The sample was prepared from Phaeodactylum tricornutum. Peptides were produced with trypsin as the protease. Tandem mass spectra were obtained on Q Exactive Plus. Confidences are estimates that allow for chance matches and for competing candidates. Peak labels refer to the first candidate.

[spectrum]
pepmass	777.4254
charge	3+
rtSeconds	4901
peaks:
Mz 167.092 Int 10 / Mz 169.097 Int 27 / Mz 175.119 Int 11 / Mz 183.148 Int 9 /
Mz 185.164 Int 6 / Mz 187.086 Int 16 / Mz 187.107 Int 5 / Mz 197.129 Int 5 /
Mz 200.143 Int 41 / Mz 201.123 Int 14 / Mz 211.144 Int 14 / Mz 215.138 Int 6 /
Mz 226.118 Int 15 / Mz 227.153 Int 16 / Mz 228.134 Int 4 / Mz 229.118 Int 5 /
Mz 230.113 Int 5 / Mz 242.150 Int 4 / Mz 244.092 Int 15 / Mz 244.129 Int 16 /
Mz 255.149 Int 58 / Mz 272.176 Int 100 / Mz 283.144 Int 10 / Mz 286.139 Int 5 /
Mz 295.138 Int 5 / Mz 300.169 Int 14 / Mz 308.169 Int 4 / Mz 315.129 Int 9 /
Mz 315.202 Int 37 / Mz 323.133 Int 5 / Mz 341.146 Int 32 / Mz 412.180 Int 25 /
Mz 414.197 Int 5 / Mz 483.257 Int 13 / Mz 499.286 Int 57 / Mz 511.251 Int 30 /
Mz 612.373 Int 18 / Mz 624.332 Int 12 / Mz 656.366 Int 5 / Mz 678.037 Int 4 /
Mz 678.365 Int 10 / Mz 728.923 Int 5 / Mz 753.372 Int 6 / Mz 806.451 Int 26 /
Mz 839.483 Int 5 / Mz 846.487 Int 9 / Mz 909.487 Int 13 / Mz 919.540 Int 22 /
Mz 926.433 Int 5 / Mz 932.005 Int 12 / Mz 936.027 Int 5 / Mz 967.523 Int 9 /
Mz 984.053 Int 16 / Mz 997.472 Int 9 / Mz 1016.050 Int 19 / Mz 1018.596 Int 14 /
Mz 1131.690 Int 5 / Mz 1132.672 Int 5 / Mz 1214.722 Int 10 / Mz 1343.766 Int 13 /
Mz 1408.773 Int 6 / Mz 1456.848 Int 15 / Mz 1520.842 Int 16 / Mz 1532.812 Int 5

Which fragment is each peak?
y2-NH3: 201.12
PAG internal: 226.12
AGD internal: 244.09
a2: 272.18
DAV internal: 286.14
b2: 300.17
AGDA internal: 315.13
y3: 315.20
PAGD internal: 341.15
PAGDA internal: 412.18
y5: 499.29
PAGDAV internal: 511.25
y6: 612.37
y7: 806.45
y8: 919.54
y17++: 932.01
y18++: 967.52
y19-CH4SO++: 984.05
y19++: 1016.05
y9: 1018.60
y10: 1131.69
y11-CH4SO: 1214.72
y12-CH4SO: 1343.77
y13-CH4SO: 1456.85
y13: 1520.84

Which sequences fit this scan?
WLPAGDAVLEM(ox)IVLH(cam)LPSPAK (fairly high)

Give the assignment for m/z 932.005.
Assignment for m/z 932.005: y17++, i.e. the last 17 residues (GDAVLEMIVLHLPSPAK), charge 2+.